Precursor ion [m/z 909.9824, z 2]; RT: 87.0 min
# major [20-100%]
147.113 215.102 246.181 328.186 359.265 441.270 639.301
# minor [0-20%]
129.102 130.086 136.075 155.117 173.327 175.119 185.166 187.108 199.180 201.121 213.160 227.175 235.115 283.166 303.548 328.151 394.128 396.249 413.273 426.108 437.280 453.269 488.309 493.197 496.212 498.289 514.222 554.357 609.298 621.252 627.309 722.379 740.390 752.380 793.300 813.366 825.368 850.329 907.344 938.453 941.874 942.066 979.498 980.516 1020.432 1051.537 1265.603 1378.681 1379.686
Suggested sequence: DVLILGGGDGGILC(triox)EIVK 90%
Mods: trioxidation on C14
Intensity explained: 76%
Backbone bonds with an ion: 10 of 17
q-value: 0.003
Protein match: Spermine synthase (SMS, Q3SZA5)
Species: Bos taurus
Peak annotations:
y1-H2O 129.102
y1-NH3 130.086
y1 147.113
int(VL-CO) 185.166
a2 187.108
int(LI-CO) 199.180
int(VL) 213.160
b2 215.102
int(LI) 227.175
y2 246.181
b3 328.186
y3 359.265
int(LC(triox)E) 394.128
a4 413.273
b4 441.270
y4 488.309
int(C(triox)EIV) 493.197
b5 554.357
y5 639.301
y6 752.380
y13 1265.603
y14 1378.681
y14+i 1379.686

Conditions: The specimen is from Bos taurus. Conditions of this sample: strain: German Holstein; material: kidney cortex and medulla; medium: total mixed ration, 15% crude protein. Digestion was done with trypsin. Instrument = Q Exactive HF.